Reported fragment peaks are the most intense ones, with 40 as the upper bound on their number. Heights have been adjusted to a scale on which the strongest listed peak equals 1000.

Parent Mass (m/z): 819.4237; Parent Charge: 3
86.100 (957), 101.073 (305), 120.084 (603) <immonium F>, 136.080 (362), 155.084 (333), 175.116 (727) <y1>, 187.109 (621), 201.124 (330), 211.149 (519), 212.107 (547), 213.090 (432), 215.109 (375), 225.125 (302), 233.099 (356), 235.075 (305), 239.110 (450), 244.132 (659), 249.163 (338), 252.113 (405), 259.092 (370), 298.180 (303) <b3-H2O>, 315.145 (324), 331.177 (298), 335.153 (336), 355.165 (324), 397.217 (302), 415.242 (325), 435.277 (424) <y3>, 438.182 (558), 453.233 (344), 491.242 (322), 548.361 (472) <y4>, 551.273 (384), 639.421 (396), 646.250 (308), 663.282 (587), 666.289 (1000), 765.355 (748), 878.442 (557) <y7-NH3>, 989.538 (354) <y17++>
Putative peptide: TTIYDEKNDPILSAEM[+15.9949]AIFIR
How sure: 0.60
Measured neutral mass: 2455.249 Da

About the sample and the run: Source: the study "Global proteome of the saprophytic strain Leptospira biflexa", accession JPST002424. Proteolysis was carried out with trypsin. Mass spectrometer used: Q Exactive.